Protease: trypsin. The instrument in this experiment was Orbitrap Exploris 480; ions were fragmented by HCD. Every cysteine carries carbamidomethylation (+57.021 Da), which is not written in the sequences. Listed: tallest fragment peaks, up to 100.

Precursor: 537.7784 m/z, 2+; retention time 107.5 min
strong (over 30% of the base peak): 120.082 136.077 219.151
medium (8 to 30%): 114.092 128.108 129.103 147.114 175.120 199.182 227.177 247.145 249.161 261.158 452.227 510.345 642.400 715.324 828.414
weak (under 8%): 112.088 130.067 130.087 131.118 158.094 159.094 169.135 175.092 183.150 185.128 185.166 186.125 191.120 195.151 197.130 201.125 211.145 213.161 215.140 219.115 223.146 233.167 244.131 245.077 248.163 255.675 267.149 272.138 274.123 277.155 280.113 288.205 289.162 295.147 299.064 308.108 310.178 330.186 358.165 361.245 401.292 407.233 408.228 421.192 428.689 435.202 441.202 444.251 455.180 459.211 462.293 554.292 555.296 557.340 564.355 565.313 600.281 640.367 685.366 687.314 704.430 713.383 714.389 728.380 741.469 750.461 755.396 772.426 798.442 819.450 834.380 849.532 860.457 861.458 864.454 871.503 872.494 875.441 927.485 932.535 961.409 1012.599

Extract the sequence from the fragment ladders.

The precursor appears at m/z 537.7784 with charge 2+; its neutral mass is 1073.542 Da.

In the y series, reading runs from the C-terminus and begins at water plus a proton (19.018):
y1 147.114: +128.096 = K
y2 261.158: +114.044 = N
y3 408.228: +147.070 = F
y4 555.296: +147.068 = F
y5 715.324: +160.028 = C(+57.02)
y6 828.414: +113.090 = L/I
y7 927.485: +99.071 = V
Subtracting the last y ion from MH+: 147.06 = F

This spectrum was matched to FVLCFFNK, which has a computed mass of 1073.537 Da. The masses do not tell L from I, so that choice is not read from the ladders.

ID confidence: 99%
Fragment matches: {"immonium F": 120.082, "y1-H2O": 129.103, "y1-NH3": 130.087, "y1": 147.114, "a2": 219.151, "y2-NH3": 244.131, "b2": 247.145, "y2": 261.158, "y5++": 358.165, "y3": 408.228, "int. LCF": 421.192, "int. CFF": 455.180, "y4": 555.296, "y5": 715.324, "y6": 828.414, "y7": 927.485}